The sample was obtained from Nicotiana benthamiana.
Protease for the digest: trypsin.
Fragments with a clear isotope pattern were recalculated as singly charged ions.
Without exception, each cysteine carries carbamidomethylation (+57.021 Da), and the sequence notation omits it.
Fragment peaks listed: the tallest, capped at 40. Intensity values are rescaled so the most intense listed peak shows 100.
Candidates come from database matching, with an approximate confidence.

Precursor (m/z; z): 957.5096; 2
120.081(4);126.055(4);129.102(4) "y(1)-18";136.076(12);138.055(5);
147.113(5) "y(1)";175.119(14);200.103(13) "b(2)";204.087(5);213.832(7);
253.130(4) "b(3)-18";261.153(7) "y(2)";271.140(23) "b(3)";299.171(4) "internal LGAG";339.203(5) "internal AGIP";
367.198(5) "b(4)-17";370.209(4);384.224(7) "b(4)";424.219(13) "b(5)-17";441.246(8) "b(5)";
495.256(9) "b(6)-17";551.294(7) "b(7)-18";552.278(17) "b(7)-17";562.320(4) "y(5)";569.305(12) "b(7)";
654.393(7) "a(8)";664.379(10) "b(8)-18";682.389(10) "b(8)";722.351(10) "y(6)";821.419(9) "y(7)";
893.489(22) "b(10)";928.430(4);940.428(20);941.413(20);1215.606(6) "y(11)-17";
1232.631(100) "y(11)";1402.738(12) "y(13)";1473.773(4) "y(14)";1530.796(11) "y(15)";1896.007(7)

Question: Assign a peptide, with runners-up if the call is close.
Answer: QAALGAGIPNTVVCTTVNK
Posterior probability: 99%

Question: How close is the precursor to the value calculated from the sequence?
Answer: We calculate m/z 957.5093, so the error is +0.3 ppm.